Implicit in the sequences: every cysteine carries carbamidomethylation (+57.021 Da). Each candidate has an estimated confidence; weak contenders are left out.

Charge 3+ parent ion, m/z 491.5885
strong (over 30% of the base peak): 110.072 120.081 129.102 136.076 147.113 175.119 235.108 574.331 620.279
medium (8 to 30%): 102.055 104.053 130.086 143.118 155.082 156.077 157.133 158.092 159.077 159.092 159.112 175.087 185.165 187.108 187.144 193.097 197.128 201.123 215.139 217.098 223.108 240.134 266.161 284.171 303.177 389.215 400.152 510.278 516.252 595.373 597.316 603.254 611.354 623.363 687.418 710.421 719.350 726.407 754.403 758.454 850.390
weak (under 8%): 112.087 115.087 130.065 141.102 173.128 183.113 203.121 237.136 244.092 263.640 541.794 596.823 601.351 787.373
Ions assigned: 175.119 y1 +R, 303.177 y2 +Q, 620.279 y5 +GME, 719.350 y6 +V, 850.390 y7 +M, 510.278 b5, 623.363 b6 +I, 754.403 b7 +M, 158.092 y1-NH3, 603.254 y5-NH3, 726.407 a7, 102.055 Imm-E, 104.053 Imm-M, 112.087 Imm-R-NH3
Plausible peptides:
- ARQPGIMVGMEQR [confident]
Modifications: none
Neutral mass: 1471.744 Da
Stretches of unproven order: A1-G5, G9-E11

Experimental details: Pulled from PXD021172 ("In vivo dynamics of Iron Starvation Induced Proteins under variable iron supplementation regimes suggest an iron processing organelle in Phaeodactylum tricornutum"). Sample organism: Phaeodactylum tricornutum. Recorded for this sample: material: cells. Protease used: trypsin. Source instrument: Q Exactive Plus.